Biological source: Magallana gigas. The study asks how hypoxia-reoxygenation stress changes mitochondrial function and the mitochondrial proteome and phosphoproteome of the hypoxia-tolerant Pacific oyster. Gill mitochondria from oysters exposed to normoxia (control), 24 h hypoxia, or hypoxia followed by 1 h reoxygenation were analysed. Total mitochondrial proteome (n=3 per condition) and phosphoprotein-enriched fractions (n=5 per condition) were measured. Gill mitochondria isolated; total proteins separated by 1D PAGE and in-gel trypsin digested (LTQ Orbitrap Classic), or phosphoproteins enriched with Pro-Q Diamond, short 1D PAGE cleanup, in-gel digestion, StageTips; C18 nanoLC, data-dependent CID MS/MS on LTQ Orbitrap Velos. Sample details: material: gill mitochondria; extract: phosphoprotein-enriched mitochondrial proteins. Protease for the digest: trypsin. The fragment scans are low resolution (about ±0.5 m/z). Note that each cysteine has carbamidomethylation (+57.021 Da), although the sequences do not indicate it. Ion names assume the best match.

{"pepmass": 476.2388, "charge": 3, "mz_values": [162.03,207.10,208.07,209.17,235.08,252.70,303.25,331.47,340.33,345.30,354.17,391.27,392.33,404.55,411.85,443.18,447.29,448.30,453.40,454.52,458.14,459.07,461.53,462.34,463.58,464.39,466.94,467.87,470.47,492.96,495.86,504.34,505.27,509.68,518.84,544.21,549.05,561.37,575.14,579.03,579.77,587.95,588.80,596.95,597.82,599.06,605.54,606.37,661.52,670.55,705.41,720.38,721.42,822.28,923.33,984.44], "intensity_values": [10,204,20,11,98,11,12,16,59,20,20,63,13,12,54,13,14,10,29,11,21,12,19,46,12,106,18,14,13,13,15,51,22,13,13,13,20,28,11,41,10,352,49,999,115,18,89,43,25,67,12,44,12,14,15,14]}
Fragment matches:
- y3 +MLK, 391.27
- y4 +I, 504.34
- y5 +T, 605.54
- y6 +D, 720.38
- y9++ +HTY, 561.37
- y10++ +A, 596.95
- y11++ +F, 670.55
- b2 +SF, 235.08
- b7++, 411.85
- b8++ +T, 462.34
- y10-H2O++, 587.95
- y11-H2O++, 661.52
- b6-H2O++, 345.30
- b8-H2O++, 453.40
- a2, 207.10
- y3 isotope, 392.33
- y4 isotope, 505.27
- y5 isotope, 606.37
- y6 isotope, 721.42
Ranking:
  SFAHTYDTIMLK (near certain)
Modified residues: none
Precursor mass error: -1.2 ppm
Explained intensity: 73%
Precursor neutral mass: 1425.695 Da
Stretches of unproven order: H4-Y6, M10-K12